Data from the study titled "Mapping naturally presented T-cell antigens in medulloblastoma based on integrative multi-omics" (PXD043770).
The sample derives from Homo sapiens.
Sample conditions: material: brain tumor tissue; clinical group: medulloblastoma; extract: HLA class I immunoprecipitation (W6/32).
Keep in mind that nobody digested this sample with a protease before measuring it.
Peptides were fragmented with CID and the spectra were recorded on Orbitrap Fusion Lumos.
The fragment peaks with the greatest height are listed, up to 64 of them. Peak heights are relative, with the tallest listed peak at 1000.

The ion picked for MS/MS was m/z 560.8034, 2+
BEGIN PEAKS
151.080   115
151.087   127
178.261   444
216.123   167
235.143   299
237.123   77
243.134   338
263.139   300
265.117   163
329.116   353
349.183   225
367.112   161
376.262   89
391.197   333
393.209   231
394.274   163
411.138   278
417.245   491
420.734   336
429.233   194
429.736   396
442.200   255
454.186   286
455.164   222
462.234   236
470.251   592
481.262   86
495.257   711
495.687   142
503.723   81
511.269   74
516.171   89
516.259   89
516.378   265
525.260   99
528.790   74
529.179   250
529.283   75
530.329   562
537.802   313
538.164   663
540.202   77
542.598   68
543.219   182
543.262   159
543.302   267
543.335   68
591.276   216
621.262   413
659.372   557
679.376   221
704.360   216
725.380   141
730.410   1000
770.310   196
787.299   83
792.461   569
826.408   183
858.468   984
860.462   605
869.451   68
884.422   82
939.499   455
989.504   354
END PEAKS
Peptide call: VYQAELREL
Confidence: 0.99
Intensity explained: 45% | Backbone bonds with an ion: 8 of 8 | From protein: Glial fibrillary acidic protein (GFAP, P14136) | Protein positions: 115-123 | Protein's organism: Homo sapiens | Residues whose order the peaks leave open: none
Annotated peaks: 730.410 [y6] | 858.468 [y7] | 495.257 [b8^2] | 860.462 [b7] | 530.329 [y4] | 659.372 [y5] | 417.245 [y3] | 429.736 [y7^2] | 989.504 [b8] | 243.134 [y2-H2O] | 420.734 [y7-H2O^2] | 391.197 [b3] | 263.139 [b2] | 235.143 [a2] | 462.234 [b4] | 591.276 [b5] | 704.360 [b6] | 511.269 [y8^2]